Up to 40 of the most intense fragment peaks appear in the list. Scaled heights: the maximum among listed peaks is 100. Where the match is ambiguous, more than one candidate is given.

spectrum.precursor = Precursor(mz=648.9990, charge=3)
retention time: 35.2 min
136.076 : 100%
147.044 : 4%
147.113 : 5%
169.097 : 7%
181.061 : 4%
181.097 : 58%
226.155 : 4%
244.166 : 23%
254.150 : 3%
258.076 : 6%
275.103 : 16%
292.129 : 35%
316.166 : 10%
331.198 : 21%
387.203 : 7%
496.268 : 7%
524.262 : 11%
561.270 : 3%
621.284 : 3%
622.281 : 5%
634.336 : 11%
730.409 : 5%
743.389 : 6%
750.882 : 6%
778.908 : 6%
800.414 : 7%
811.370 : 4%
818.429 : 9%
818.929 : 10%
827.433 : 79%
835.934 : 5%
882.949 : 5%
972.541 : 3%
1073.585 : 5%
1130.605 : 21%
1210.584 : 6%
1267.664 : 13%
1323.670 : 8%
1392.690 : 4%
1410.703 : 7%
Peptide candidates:
- YQPAFAHGTELNTAISPK (99%)
Modified residues: none | Chemical formula: C88H133N23O27 | Monoisotopic mass: 1943.9741 Da | Error: +0.5 ppm | Explained intensity: 75% | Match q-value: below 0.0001 | Measured neutral mass: 1943.975 Da
Assigned peaks: immonium Y (136.076), y1 (147.113), int. PA (169.097), y2-H2O (226.155), y2 (244.166), b2-NH3 (275.103), b2 (292.129), int. PAF (316.166), y3 (331.198), int. PAFA (387.203), int. PAFAH (524.262), y12²⁺ (634.336), y7 (730.409), y14²⁺ (743.389), y15²⁺ (778.908), y16-H2O²⁺ (818.429), y16-H2O²⁺ iso1 (818.929), y16²⁺ (827.433), y17-NH3²⁺ (882.949), y9 (972.541), y10 (1073.585), y11 (1130.605), y12 (1267.664)

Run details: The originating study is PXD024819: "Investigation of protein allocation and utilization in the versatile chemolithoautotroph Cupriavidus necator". Sample: Cupriavidus necator H16. Recorded for this sample: strain: H16 (DSM 428); genome: GCA_000009285.2; material: whole cells; setting: chemostat steady state; medium: minimal medium, ammonium limitation (fructose carbon source); dilution rate: 0.25 per hour. The digesting enzyme was trypsin. MS2 spectra: HCD, acquired on Q Exactive HF.